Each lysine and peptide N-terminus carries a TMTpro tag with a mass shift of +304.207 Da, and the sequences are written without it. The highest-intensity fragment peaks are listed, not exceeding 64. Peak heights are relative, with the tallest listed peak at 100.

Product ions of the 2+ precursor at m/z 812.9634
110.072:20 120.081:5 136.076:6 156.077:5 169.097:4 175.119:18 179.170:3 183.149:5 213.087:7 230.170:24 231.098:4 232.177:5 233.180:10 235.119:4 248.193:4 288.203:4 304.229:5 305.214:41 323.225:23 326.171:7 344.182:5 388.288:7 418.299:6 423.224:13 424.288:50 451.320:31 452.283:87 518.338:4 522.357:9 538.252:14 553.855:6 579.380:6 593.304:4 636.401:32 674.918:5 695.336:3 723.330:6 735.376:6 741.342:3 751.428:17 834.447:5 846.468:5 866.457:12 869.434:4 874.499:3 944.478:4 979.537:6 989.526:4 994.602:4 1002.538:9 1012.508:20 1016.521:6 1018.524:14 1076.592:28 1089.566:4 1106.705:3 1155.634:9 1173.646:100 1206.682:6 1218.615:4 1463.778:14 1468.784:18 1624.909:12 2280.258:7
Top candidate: FPPLDDGGAK (prob. 0.99)
Modified residues: only the fixed ones
Elemental formula: C62[13C]14H119N13[15N]4O21
Theoretical neutral mass: 1623.9118 Da
Precursor mass error: +0.3 ppm
Matched intensity: 58%
Bonds covered: 9 of 9
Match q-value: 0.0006
Protein match: Titin (TTN, Q8WZ42)
Cleavage: one end was not made by the enzyme
Assigned peaks: y1 at 451.32, y2 at 522.36, y3 at 579.38, y4 at 636.40, y5 at 751.43, y6 at 866.46, y7 at 979.54, y8 at 1076.59, y9 at 1173.65, b1 at 452.28, b5 at 874.50, b6 at 989.53, y9-H2O at 1155.63, a1 at 424.29, int(PLD) at 326.17, int(PPLD) at 423.22, int(PPLDD) at 538.25, imm. F at 120.08, intact tag at 305.21

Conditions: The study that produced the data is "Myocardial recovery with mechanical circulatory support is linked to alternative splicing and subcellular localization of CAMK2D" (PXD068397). The sample was prepared from Homo sapiens. Enzyme: trypsin. Which instrument? Q Exactive HF-X. Fragment peaks have been charge-reduced to 1+ wherever their charge could be determined.